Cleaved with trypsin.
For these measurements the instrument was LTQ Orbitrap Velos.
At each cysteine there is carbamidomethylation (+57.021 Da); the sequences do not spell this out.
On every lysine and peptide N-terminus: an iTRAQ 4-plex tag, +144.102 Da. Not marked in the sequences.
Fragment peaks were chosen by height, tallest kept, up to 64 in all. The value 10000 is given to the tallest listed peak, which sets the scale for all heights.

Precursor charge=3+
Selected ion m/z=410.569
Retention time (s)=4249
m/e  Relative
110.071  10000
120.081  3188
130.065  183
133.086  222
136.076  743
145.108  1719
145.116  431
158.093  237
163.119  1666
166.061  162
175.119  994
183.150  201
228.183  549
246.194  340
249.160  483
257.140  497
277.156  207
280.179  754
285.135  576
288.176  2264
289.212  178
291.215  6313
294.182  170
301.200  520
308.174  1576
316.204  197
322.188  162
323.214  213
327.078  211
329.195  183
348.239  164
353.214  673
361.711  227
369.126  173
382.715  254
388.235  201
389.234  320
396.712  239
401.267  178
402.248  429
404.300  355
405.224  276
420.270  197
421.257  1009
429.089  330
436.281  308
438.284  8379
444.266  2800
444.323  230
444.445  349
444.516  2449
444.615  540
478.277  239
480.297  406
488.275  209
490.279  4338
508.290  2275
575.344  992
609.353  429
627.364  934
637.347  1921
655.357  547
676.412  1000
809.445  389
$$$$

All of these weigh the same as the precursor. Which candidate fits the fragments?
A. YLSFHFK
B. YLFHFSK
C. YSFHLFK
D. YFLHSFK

Chosen: A (YLSFHFK). Matched b and y ions stand at 12 for A, 5 for B, 4 for C and 5 for D.

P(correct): 0.99
Peak labels: 291.215 y1, 438.284 y2, 575.344 y3, 288.176 y3++, 361.711 y4++, 809.445 y5, 405.224 y5++, 308.174 b1, 421.257 b2, 508.290 b3, 655.357 b4, 396.712 b5++, 490.279 b3-H2O, 637.347 b4-H2O, 280.179 a1, 480.297 a3, 627.364 a4, 257.140 int FH-CO, 285.135 int FH, 110.071 H immonium, 120.081 F immonium, 136.076 Y immonium, 145.108 tag ion